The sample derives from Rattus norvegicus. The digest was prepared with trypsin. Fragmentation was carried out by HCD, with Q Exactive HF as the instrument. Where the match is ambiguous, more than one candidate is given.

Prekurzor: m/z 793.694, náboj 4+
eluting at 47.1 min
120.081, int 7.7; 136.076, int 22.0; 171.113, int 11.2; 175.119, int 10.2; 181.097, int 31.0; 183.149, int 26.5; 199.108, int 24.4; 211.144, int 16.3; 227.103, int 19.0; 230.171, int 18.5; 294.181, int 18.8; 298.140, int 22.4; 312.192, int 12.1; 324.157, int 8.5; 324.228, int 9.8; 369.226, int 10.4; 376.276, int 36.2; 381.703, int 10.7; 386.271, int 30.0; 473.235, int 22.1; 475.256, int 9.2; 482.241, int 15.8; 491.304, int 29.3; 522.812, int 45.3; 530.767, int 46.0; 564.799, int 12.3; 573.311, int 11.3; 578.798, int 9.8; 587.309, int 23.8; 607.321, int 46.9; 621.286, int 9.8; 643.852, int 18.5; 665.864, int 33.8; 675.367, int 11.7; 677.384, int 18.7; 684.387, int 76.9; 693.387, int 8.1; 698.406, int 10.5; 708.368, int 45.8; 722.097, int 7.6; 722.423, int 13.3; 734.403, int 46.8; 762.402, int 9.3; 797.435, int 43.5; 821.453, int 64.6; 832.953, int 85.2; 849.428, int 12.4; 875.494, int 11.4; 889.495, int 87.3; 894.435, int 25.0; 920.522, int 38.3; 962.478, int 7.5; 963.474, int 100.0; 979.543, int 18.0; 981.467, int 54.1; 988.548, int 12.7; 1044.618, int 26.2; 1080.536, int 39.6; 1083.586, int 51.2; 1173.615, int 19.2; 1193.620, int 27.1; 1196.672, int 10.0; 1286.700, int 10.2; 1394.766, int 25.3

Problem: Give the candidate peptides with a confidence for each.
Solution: [+229.1629]-RPPPAPAQPPEPEALPTIYVITPTYAR
Match confidence: 99%

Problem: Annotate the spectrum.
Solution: b15++ 889.495; b14++ 832.953; b11++ 684.387; y7+ 821.453; y9+ 1083.586; y5+ 607.321; y6+ 708.368; b8++ 522.812; b13++ 797.435; y8+ 920.522; int. PT-H2O 181.097; b1+ 386.271; int. LP-CO 183.149; b8+ 1044.618; y12+ 1394.766; int. PT 199.108; int. PEA 298.140; immonium Y 136.076; int. PE 227.103; int. LPT-H2O 294.181; cleaved tag 230.171; b17-H2O++ 979.543; int. LP 211.144; b17++ 988.548; int. LPT 312.192; int. PT-CO 171.113; y1+ 175.119; y10+ 1196.672; int. PPEPEA 621.286; int. PTIY 475.256; int. PPE 324.157

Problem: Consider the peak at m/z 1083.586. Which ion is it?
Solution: m/z 1083.586 is identified as y9+, representing the last 9 residues (YVITPTYAR), charge 1+.